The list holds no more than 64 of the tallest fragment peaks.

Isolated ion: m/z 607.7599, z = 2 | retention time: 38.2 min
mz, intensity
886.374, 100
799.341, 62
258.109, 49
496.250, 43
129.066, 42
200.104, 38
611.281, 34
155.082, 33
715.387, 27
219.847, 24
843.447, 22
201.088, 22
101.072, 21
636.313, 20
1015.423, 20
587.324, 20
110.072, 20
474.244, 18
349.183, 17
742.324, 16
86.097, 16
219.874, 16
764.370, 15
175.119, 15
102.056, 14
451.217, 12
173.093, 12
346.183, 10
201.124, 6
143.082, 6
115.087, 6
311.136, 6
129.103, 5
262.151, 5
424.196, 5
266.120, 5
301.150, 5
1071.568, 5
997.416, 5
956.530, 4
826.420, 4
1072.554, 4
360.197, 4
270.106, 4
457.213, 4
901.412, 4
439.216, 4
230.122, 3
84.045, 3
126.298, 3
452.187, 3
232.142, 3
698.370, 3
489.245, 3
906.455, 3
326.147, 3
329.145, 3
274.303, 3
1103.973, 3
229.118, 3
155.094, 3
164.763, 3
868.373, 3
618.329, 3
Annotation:
* 175.119 = y1 +R
* 262.151 = y2 +S
* 349.183 = y3 +S
* 496.250 = y4 +F
* 611.281 = y5 +D
* 742.324 = y6 +M
* 799.341 = y7 +G
* 886.374 = y8 +S
* 1015.423 = y9 +E
* 129.066 = b2 +AG
* 200.104 = b3 +A
* 329.145 = b4 +E
* 868.373 = y8-H2O
* 997.416 = y9-H2O
* 311.136 = b4-H2O
* 101.072 = a2
* 301.150 = a4
* 173.093 = internal AE-CO
* 201.088 = internal AE
* 258.109 = internal GAE
* 84.045 = Imm-E-H2O
* 102.056 = Imm-E
Proposed peptides:
* AGAESGMDFSSR [99%]
Chemical formula: C48H75N15O20S | Calculated monoisotopic mass: 1213.5034 Da | Error: +1.6 ppm | Intensity explained: 59% | Cleavages seen: 10 of 11 | Measured neutral mass: 1213.505 Da | Residues the ladder does not order: A1-G2

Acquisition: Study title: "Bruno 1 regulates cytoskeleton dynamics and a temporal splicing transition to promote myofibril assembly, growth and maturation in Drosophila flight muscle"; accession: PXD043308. The sample is from Drosophila melanogaster. The sample: material: flight muscle. Enzyme: trypsin. Mass spectrometer: Q Exactive HF. Fragmentation method: HCD.